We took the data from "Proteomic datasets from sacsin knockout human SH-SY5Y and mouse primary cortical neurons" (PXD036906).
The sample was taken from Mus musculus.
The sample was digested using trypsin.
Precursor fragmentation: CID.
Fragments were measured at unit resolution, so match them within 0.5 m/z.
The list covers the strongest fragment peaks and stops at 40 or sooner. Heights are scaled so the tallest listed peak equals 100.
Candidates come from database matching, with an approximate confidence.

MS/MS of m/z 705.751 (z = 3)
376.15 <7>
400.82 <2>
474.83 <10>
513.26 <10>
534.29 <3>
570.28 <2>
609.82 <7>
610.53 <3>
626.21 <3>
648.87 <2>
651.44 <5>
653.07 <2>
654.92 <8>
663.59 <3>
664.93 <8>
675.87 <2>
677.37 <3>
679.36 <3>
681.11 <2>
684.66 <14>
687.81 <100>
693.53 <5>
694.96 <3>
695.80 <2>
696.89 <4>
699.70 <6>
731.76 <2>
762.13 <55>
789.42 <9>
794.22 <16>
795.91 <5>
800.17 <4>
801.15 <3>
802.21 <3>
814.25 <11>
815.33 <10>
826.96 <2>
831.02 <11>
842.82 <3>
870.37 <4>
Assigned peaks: 814.25 = y13++ or b5, 513.26 = y2, 789.42 = y4, 376.15 = y1, 651.44 = y10++, 870.37 = b14++, 534.29 = b8++
Candidates:
* [+229.1629]-VC[+57.0215]LVIPGVSTAYIHK[+229.1629]: 60%
Observed mass: 2114.231 Da